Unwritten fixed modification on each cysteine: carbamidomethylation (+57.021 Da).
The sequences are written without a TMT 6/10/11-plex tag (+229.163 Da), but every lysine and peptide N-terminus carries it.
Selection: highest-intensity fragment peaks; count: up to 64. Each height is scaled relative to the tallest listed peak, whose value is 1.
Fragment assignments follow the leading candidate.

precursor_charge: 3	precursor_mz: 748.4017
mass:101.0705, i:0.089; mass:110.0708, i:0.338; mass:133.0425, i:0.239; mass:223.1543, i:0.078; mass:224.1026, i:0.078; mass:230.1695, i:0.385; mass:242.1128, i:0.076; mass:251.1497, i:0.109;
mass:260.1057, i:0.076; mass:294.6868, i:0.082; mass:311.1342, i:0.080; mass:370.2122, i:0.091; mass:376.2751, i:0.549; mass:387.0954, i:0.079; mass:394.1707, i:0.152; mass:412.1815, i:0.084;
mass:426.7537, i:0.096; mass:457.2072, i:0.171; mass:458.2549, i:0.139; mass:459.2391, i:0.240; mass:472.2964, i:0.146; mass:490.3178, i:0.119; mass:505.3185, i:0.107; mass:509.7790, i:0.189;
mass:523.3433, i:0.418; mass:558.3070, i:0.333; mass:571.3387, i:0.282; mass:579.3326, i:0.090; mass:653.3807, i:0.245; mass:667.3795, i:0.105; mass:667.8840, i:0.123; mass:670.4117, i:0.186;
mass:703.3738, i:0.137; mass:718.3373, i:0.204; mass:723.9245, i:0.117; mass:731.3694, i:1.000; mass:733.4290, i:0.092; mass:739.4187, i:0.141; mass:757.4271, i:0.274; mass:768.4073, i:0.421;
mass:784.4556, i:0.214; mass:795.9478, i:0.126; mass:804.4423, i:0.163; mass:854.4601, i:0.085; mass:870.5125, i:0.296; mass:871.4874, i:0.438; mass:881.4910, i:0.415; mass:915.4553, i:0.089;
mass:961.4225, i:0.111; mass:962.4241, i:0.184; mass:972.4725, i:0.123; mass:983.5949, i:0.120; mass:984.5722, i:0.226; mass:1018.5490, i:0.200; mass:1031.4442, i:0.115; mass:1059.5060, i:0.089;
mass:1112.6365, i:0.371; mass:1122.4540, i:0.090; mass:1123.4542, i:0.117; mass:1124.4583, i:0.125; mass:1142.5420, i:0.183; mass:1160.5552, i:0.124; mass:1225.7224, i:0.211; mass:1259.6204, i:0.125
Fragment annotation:
- 133.0425: imm(C(cam))
- 224.1026: internal PSG-H2O
- 230.1695: intact tag
- 242.1128: internal PSG
- 376.2751: y1
- 458.2549: b2
- 523.3433: y2
- 571.3387: b3
- 653.3807: y3-NH3
- 670.4117: y3
- 703.3738: a4
- 731.3694: b4
- 784.4556: y4
- 854.4601: y5-NH3
- 871.4874: y5
- 915.4553: b6
- 972.4725: b7
- 984.5722: y6
- 1059.5060: b8
- 1142.5420: b9-H2O
- 1160.5552: b9
- 1259.6204: b10
Peptide: NNLCPSGSTVISNFFK, very strong, 99%
Modifications: only the fixed ones | Elemental formula: C94[13C]8H161N23[15N]2O29S | Monoisotopic mass: 2242.1822 Da | Error: +0.5 ppm | Explained intensity: 44% | Bonds covered: 13 of 15 | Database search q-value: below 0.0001 | Measured neutral mass: 2242.183 Da | Residues whose order the peaks leave open: N1-N2, P5-S6
Probably co-isolated: ELPSTLLELHLDYNK [z=3] - b2 472.2964, y2 490.3178, b5 757.4271, y4 768.4073, b6 870.5125, y5 881.4910, b7 983.5949, y6 1018.5490, b8 1112.6365, b9 1225.7224

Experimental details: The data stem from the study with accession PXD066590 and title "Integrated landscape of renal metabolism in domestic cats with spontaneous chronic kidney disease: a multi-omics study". The sample originates from Felis catus. Conditions of this sample: material: kidney cortex. Cleavage enzyme: trypsin. MS/MS acquired on Orbitrap Fusion Lumos.